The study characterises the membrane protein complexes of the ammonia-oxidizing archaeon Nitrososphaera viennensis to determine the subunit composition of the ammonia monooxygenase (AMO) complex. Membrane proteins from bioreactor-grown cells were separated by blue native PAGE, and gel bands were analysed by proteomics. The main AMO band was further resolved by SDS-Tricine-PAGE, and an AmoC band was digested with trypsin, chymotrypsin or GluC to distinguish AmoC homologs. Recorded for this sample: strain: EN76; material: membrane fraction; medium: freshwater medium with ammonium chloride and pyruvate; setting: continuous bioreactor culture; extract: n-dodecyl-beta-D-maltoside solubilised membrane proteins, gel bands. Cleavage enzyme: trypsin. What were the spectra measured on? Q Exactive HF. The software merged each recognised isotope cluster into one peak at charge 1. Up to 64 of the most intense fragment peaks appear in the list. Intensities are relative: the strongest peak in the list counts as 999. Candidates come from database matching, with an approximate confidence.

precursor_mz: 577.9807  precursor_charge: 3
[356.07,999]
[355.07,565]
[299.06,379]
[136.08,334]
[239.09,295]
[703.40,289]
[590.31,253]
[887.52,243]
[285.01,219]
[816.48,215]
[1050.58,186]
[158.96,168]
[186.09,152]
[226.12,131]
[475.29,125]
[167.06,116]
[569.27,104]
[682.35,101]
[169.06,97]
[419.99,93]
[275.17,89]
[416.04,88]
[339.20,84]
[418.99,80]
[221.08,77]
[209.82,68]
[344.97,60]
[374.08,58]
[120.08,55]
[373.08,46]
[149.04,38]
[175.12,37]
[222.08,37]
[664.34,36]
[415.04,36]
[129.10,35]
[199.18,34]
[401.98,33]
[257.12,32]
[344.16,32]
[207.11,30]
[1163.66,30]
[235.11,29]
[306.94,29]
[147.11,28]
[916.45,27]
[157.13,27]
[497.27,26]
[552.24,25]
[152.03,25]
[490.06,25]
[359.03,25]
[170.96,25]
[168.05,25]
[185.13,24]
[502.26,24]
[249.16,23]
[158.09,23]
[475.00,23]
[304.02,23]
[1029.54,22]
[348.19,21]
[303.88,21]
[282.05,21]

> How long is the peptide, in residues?
17 residues long.

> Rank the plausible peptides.
GQASPQIYALLDSLGAK
Chance of being right: 0.99

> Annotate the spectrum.
m/z 147.11: y1
m/z 275.17: y3
m/z 475.29: y5
m/z 590.31: y6
m/z 703.40: y7
m/z 816.48: y8
m/z 887.52: y9
m/z 1050.58: y10
m/z 1163.66: y11
m/z 186.09: b2
m/z 257.12: b3
m/z 344.16: b4
m/z 569.27: b6
m/z 682.35: b7
m/z 916.45: b9
m/z 1029.54: b10
m/z 129.10: y1-H2O
m/z 169.06: b2-NH3
m/z 552.24: b6-NH3
m/z 664.34: b7-H2O
m/z 158.09: a2
m/z 339.20: internal-PQI
m/z 348.19: internal-IYA
m/z 502.26: internal-PQIY
m/z 136.08: immonium Y